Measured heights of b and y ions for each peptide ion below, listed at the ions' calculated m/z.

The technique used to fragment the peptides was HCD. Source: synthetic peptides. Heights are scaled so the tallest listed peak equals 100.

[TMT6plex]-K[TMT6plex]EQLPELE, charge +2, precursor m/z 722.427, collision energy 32
> 148.060 | 5 y1
> 261.145 | 13 y2
> 390.187 | 1 y3
> 479.310 | 67 b4 2+
> 487.240 | 25 y4
> 527.837 | 13 b5 2+
> 587.428 | 6 b1
> 592.358 | 100 b6 2+
> 600.324 | 2 y5
> 648.900 | 30 b7 2+
> 716.471 | 7 b2
> 844.529 | 17 b3
> 957.613 | 18 b4
> 1183.709 | 3 b6

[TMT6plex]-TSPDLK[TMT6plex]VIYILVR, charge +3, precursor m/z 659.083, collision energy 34
> 175.119 | 25 y1
> 274.187 | 4 y2
> 331.218 | 6 b1
> 387.271 | 1 y3
> 418.250 | 6 b2
> 438.289 | 3 y7 2+
> 550.839 | 10 b6 2+
> 600.374 | 12 b7 2+
> 616.918 | 3 y8 2+
> 630.330 | 44 b4
> 656.916 | 15 b8 2+
> 663.419 | 3 y5
> 673.460 | 100 y9 2+
> 738.447 | 14 b9 2+
> 776.503 | 3 y6
> 779.500 | 7 y11 2+
> 794.989 | 16 b10 2+
> 823.016 | 7 y12 2+
> 851.531 | 13 b11 2+
> 875.571 | 2 y7
> 901.066 | 8 b12 2+

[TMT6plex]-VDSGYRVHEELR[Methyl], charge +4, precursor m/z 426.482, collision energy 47
> 189.135 | 100 y1
> 302.219 | 65 y2
> 329.239 | 63 b1
> 349.185 | 12 y5 2+
> 431.261 | 25 y3
> 444.266 | 87 b2
> 454.245 | 41 b6 2+
> 503.780 | 3 b7 2+
> 531.298 | 18 b3
> 558.301 | 8 y8 2+
> 560.304 | 32 y4
> 572.309 | 3 b8 2+
> 588.319 | 32 b4
> 697.363 | 12 y5
> 751.382 | 15 b5
> 796.431 | 4 y6

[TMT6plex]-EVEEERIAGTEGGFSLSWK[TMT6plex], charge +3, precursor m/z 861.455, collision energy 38
> 359.213 | 57 b1
> 376.276 | 100 y1
> 458.281 | 27 b2
> 501.259 | 21 b6 2+
> 562.355 | 43 y2
> 587.324 | 43 b3
> 649.387 | 63 y3
> 672.354 | 3 b10 2+
> 716.366 | 42 b4
> 736.875 | 12 b11 2+
> 762.471 | 15 y4
> 765.386 | 6 b12 2+
> 793.897 | 16 b13 2+
> 845.409 | 19 b5
> 849.503 | 21 y5
> 867.431 | 19 b14 2+
> 869.478 | 5 y14 2+
> 910.947 | 20 b15 2+
> 933.999 | 13 y15 2+
> 967.489 | 6 b16 2+
> 996.572 | 4 y6
> 998.521 | 7 y16 2+
> 1001.510 | 7 b6
> 1011.005 | 12 b17 2+
> 1053.593 | 6 y7
> 1104.045 | 5 b18 2+
> 1110.615 | 20 y8
> 1112.576 | 9 y18 2+
> 1185.631 | 5 b8
> 1239.657 | 6 y9
> 1397.726 | 10 y11
> 1468.763 | 6 y12
> 1581.847 | 6 y13

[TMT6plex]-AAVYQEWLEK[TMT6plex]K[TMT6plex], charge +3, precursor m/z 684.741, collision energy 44
> 301.207 | 61 b1
> 367.270 | 13 y2 2+
> 372.244 | 100 b2
> 376.276 | 40 y1
> 431.792 | 6 y3 2+
> 471.313 | 92 b3
> 488.334 | 8 y4 2+
> 581.373 | 16 y5 2+
> 634.376 | 40 b4
> 645.895 | 4 y6 2+
> 709.924 | 5 y7 2+
> 733.534 | 14 y2
> 762.435 | 29 b5
> 791.456 | 7 y8 2+
> 838.974 | 2 b10 2+
> 862.576 | 15 y3
> 876.508 | 3 y10 2+
> 891.477 | 33 b6
> 975.660 | 10 y4
> 1077.557 | 7 b7
> 1161.740 | 7 y5
> 1190.641 | 4 b8
> 1290.782 | 4 y6
> 1319.683 | 3 b9

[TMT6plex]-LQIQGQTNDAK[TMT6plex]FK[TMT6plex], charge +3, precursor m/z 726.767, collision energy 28
> 343.254 | 19 b1
> 376.276 | 11 y1
> 440.805 | 4 y3 2+
> 471.313 | 17 b2
> 476.323 | 100 y4 2+
> 523.344 | 9 y2
> 533.837 | 5 y5 2+
> 584.397 | 11 b3
> 590.858 | 3 y6 2+
> 641.382 | 9 y7 2+
> 712.456 | 17 b4
> 733.922 | 15 y9 2+
> 769.477 | 3 b5
> 797.951 | 17 y10 2+
> 828.478 | 10 b11 2+
> 854.493 | 15 y11 2+
> 880.602 | 3 y3
> 897.536 | 3 b6
> 902.012 | 7 b12 2+
> 918.523 | 15 y12 2+
> 1112.626 | 2 b8
> 1227.653 | 15 b9

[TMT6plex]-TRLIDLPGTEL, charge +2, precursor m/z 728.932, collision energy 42
> 132.102 | 6 y1
> 331.218 | 3 b1
> 362.192 | 1 y3
> 414.761 | 100 b5 2+
> 471.303 | 9 b6 2+
> 487.319 | 5 b2
> 516.266 | 7 y5
> 519.829 | 8 b7 2+
> 548.340 | 12 b8 2+
> 598.864 | 3 b9 2+
> 600.403 | 2 b3
> 629.350 | 1 y6
> 663.385 | 3 b10 2+
> 713.487 | 3 b4
> 828.514 | 54 b5
> 941.598 | 7 b6
> 1095.672 | 3 b8

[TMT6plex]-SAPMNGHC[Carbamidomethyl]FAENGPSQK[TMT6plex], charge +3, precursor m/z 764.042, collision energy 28
> 317.202 | 4 b1
> 344.713 | 5 y4 2+
> 376.276 | 27 y1
> 388.239 | 14 b2
> 430.245 | 4 y6 2+
> 462.732 | 40 b7 2+
> 504.334 | 11 y2
> 542.747 | 100 b8 2+
> 591.366 | 6 y3
> 616.281 | 63 b9 2+
> 651.800 | 82 b10 2+
> 688.419 | 56 y4
> 716.321 | 91 b11 2+
> 730.376 | 7 b5
> 745.441 | 72 y5
> 752.364 | 17 y11 2+
> 773.342 | 72 b12 2+
> 780.875 | 6 y12 2+
> 787.397 | 25 b6
> 801.853 | 50 b13 2+
> 859.484 | 53 y6
> 893.896 | 6 b15 2+
> 924.456 | 20 b7
> 951.943 | 8 y15 2+
> 988.526 | 33 y7
> 1059.563 | 30 y8
> 1206.632 | 26 y9
> 1366.662 | 12 y10

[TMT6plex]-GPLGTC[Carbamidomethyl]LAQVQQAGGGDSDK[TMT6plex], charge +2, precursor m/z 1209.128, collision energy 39
> 287.192 | 29 b1
> 376.276 | 100 y1
> 384.244 | 8 b2
> 491.303 | 10 y2
> 497.328 | 25 b3
> 554.350 | 20 b4
> 578.335 | 58 y3
> 655.398 | 20 b5
> 693.362 | 7 y4
> 750.383 | 10 y5
> 807.405 | 13 y6
> 815.428 | 30 b6
> 864.426 | 35 y7
> 928.512 | 27 b7
> 935.463 | 27 y8
> 999.549 | 33 b8
> 1063.522 | 11 y9
> 1127.608 | 42 b9
> 1191.580 | 12 y10
> 1226.677 | 17 b10
> 1290.649 | 10 y11
> 1354.735 | 9 b11
> 1418.707 | 3 y12
> 1482.794 | 6 b12
> 1489.744 | 4 y13
> 1553.831 | 2 b13
> 1602.828 | 1 y14

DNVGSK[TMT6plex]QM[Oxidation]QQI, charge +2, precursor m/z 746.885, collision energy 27
> 230.077 | 89 b2
> 260.160 | 35 y2
> 329.146 | 42 b3
> 386.167 | 21 b4
> 388.219 | 20 y3
> 582.816 | 64 y8 2+
> 617.308 | 42 b9 2+
> 632.350 | 50 y9 2+
> 663.313 | 30 y5
> 681.338 | 100 b10 2+
> 830.457 | 49 b6
> 958.516 | 36 b7
> 1105.551 | 26 b8
> 1107.603 | 22 y7
> 1164.624 | 56 y8
> 1233.609 | 36 b9

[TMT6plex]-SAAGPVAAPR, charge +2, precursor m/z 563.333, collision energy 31
> 175.119 | 17 y1
> 272.172 | 18 y2
> 317.202 | 29 b1
> 343.209 | 9 y3
> 388.239 | 28 b2
> 414.246 | 7 y4
> 459.276 | 28 b3
> 516.298 | 40 b4
> 610.367 | 15 y6
> 613.351 | 3 b5
> 667.389 | 36 y7
> 712.419 | 46 b6
> 738.426 | 37 y8
> 783.456 | 68 b7
> 809.463 | 46 y9
> 854.493 | 100 b8
> 951.546 | 8 b9